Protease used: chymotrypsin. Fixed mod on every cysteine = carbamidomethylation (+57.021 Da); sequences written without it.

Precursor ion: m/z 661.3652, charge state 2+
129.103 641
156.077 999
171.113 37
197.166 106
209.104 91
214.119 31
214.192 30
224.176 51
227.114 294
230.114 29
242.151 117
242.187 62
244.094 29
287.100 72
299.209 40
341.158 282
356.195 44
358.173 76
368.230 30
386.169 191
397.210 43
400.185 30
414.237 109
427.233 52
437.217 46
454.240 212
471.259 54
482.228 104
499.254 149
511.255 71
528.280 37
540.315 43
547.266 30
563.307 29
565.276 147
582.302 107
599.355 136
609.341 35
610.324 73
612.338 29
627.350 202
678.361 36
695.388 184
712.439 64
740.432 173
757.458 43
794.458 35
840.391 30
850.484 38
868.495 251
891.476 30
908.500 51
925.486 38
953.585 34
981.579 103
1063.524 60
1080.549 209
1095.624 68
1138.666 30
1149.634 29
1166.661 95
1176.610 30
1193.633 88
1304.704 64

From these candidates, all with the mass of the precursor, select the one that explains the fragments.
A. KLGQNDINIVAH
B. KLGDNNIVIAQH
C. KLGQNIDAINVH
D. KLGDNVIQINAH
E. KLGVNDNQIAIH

D: KLGDNVIQINAH. Totals of matched b and y ions: 8 for A, 10 for B, 6 for C, 20 for D and 8 for E.

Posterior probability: 0.99
Explained peaks: y1 = 156.077, y2 = 227.114, y3 = 341.158, b8 = 868.495, y4 = 454.240, y10 = 1080.549, b6 = 627.350, GDNV internal = 386.169, y6 = 695.388, b7 = 740.432, y5-NH3 = 565.276, a6 = 599.355, IQ internal = 242.151, b4 = 414.237, y5 = 582.302, b9 = 981.579, b11 = 1166.661, y2-H2O = 209.104, y11 = 1193.633, b6-NH3 = 610.324, GDN internal = 287.100, b5-NH3 = 511.255, b10 = 1095.624, a7 = 712.439, b2 = 242.187, y10-NH3 = 1063.524, QINA internal = 427.233, y8 = 908.500, b2-H2O = 224.176, y4-NH3 = 437.217, QIN internal = 356.195, b4-NH3 = 397.210, b3 = 299.209, b8-H2O = 850.484, b5 = 528.280, LG internal = 171.113, y6-NH3 = 678.361, y7 = 794.458, b6-H2O = 609.341, a9 = 953.585, NV internal = 214.119, LGDN internal = 400.185, a11 = 1138.666, a2 = 214.192, y11-NH3 = 1176.610, y8-NH3 = 891.476, b11-NH3 = 1149.634